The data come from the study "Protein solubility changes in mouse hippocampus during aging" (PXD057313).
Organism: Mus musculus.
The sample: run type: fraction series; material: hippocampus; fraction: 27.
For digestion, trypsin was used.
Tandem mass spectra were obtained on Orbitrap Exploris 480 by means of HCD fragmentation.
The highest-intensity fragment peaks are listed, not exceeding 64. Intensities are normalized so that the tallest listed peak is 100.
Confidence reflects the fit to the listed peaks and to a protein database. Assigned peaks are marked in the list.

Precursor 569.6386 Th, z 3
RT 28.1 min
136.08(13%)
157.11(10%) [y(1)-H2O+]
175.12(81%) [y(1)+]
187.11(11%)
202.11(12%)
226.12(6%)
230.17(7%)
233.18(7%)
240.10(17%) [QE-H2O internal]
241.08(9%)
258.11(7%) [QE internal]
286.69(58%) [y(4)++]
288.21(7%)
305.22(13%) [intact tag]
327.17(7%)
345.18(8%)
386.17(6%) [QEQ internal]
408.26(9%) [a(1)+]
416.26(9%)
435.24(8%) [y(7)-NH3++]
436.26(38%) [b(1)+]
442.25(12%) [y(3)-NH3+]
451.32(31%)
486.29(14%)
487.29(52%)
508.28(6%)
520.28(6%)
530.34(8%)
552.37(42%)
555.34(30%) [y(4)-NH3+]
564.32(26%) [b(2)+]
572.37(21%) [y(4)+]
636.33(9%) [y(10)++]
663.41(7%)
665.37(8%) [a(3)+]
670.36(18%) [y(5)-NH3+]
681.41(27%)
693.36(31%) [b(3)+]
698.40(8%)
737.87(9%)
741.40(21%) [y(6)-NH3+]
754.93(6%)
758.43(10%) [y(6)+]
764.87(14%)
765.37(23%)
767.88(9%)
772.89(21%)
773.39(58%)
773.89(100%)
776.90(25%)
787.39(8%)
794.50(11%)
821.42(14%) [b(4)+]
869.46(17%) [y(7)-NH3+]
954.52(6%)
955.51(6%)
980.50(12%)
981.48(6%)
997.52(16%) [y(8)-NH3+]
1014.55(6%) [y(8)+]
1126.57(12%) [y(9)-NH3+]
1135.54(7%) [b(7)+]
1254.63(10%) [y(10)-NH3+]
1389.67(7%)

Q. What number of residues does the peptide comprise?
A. A total of 11 residues.

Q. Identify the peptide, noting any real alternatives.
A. (+304.21)-MQEQQADLQRR, probability 99%

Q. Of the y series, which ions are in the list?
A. y1, y4, y6, y8 and y10.

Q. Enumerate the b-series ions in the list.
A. b1, b2, b3, b4 and b7.

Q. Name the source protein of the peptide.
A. Dynactin subunit 1 (Dctn1, O08788), residues 265 to 275.

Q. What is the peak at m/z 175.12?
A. The ion observed at m/z 175.12 is y(1)+. It represents the last residue (R), charge 1+.